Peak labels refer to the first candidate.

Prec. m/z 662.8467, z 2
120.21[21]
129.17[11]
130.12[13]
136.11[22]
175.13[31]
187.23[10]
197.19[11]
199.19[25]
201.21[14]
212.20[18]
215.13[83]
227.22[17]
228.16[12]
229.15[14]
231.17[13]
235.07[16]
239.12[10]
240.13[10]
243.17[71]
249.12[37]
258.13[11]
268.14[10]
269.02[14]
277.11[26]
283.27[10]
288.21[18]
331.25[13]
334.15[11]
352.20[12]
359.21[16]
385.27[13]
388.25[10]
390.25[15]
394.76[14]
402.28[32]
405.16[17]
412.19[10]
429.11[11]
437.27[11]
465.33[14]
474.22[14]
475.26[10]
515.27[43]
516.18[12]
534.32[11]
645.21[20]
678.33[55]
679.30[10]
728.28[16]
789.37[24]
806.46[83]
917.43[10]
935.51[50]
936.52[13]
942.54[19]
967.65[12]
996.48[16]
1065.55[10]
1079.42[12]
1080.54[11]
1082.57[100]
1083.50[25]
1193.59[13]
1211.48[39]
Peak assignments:
m/z 175.13: y1+
m/z 288.21: y2+
m/z 402.28: y3+
m/z 515.27: y4+
m/z 678.33: y5+
m/z 806.46: y6+
m/z 935.51: y7+
m/z 1082.57: y8+
m/z 1211.48: y9+
m/z 243.17: b2+
m/z 390.25: b3+
m/z 385.27: y3-NH3+
m/z 1065.55: y8-NH3+
m/z 1193.59: y9-H2O+
m/z 215.13: a2+
m/z 120.21: F immonium
m/z 136.11: Y immonium
m/z 516.18: y4+ iso1
m/z 679.30: y5+ iso1
m/z 936.52: y7+ iso1
m/z 1083.50: y8+ iso1
Match: LEFEQYLNLR [0.99]
Modified residues: none
Share of listed intensity explained: 55%
Taxon: Homo sapiens
Neutral mass: 1323.679 Da
Order not fixed by the main ion series: none

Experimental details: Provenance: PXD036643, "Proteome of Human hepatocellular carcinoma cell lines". The sample was taken from Homo sapiens. Experimental condition: run type: fraction series; strain: HCCLM3; material: cultured cells; health: hepatocellular carcinoma; medium: DMEM with 10% fetal bovine serum; extract: whole-cell lysate tryptic peptides, high-pH reversed-phase fractionated; fraction: 5. Enzyme used for proteolysis: trypsin. Peptides were fragmented with HCD and the spectra were recorded on Q Exactive HF. Expect fragment mass errors of up to 0.5 m/z.